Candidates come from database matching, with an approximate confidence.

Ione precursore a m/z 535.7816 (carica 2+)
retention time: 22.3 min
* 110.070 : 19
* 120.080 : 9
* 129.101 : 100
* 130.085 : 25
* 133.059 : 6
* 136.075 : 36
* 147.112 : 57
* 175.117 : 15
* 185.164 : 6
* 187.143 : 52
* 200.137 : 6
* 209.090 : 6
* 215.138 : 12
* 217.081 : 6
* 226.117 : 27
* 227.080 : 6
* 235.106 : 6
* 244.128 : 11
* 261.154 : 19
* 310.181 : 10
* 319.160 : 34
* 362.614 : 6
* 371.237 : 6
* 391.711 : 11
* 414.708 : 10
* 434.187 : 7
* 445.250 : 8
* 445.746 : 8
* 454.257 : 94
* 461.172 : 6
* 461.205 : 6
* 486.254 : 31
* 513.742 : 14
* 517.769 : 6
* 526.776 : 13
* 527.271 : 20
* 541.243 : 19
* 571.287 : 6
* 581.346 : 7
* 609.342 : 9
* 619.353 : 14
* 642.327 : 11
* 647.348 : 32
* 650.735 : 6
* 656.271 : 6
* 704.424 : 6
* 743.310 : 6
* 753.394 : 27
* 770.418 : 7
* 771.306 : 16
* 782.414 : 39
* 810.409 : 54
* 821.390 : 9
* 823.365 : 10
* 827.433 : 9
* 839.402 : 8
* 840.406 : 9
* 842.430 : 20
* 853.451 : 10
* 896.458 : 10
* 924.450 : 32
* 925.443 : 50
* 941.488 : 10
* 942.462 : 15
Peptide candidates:
  TIREFYNK, confident, 99%
Precursor mass error: -6.5 ppm; Backbone bonds with an ion: 6 of 7; Protein: DNA topoisomerase (ATP-hydrolyzing) (Fjoh_2473, A5FH12); Location: 278-285; Taxon: Flavobacterium johnsoniae; Stretches of unproven order: T1-I2
Peak assignments: immonium F at 120.080 | y1-H2O at 129.101 | y1-NH3 at 130.085 | immonium Y at 136.075 | y1 at 147.112 | a2 at 187.143 | b2 at 215.138 | y2-NH3 at 244.128 | y2 at 261.154 | b3 at 371.237 | precursor-H2O++ at 526.776 | precursor-NH3++ at 527.271 | y4 at 571.287 | a5 at 619.353 | b5 at 647.348 | a6 at 782.414 | b6 at 810.409 | y6-NH3 at 839.402 | a7 at 896.458 | b7 at 924.450

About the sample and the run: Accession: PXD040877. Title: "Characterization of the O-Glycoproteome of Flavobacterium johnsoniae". The sample was sourced from Flavobacterium johnsoniae UW101. Conditions of this sample: strain: UW101; material: soluble fraction; extract: SDS-PAGE gel bands, trypsin digest. Proteolysis was carried out with trypsin. Measurements were performed with Orbitrap Fusion Lumos as the instrument.